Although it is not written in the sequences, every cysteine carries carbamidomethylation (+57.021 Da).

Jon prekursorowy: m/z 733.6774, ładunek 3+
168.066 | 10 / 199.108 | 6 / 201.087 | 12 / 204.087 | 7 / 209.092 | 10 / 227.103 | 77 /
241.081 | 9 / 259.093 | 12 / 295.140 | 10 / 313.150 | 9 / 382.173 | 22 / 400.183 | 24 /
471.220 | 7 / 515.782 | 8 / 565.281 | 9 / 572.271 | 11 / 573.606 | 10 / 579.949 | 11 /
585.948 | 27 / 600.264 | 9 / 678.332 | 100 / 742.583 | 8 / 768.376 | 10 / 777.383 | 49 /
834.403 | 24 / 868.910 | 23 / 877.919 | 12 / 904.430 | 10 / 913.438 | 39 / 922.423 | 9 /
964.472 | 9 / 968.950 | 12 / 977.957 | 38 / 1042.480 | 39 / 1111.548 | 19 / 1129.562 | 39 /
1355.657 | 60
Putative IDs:
1. KAQEDSRGVGTPEPTNSAEEP: high
PTMs: none; Bond coverage: 9 of 20; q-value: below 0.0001; Neutral mass: 2198.010 Da; Order taken from the database: K1-D5, S6-T11, P12-E13, P14-T15
Fragment annotation:
168.066 | 10 "unknown" / 199.108 | 6 "internal TP" / 201.087 | 12 "internal AE" / 204.087 | 7 "unknown" / 209.092 | 10 "unknown" / 227.103 | 77 "y(2)-H2O" /
241.081 | 9 "internal EE-H2O" / 259.093 | 12 "internal EE" / 295.140 | 10 "internal PTN-H2O" / 313.150 | 9 "internal PTN" / 382.173 | 22 "unknown" / 400.183 | 24 "internal PTNS" /
471.220 | 7 "internal PTNSA" / 515.782 | 8 "unknown" / 565.281 | 9 "b(11)++" / 572.271 | 11 "b(5)" / 573.606 | 10 "unknown" / 579.949 | 11 "unknown" /
585.948 | 27 "unknown" / 600.264 | 9 "internal PTNSAE" / 678.332 | 100 "b(13)++" / 742.583 | 8 "unknown" / 768.376 | 10 "b(15)-H2O++" / 777.383 | 49 "b(15)++" /
834.403 | 24 "b(16)++" / 868.910 | 23 "b(17)-H2O++" / 877.919 | 12 "b(17)++" / 904.430 | 10 "b(18)-H2O++" / 913.438 | 39 "b(18)++" / 922.423 | 9 "unknown" /
964.472 | 9 "unknown" / 968.950 | 12 "b(19)-H2O++" / 977.957 | 38 "b(19)++" / 1042.480 | 39 "b(20)++" / 1111.548 | 19 "b(11)-H2O" / 1129.562 | 39 "b(11)" /
1355.657 | 60 "b(13)"

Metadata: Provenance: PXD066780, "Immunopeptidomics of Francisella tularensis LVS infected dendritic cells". The workflow contained no protease digestion step. Instrument | Q Exactive.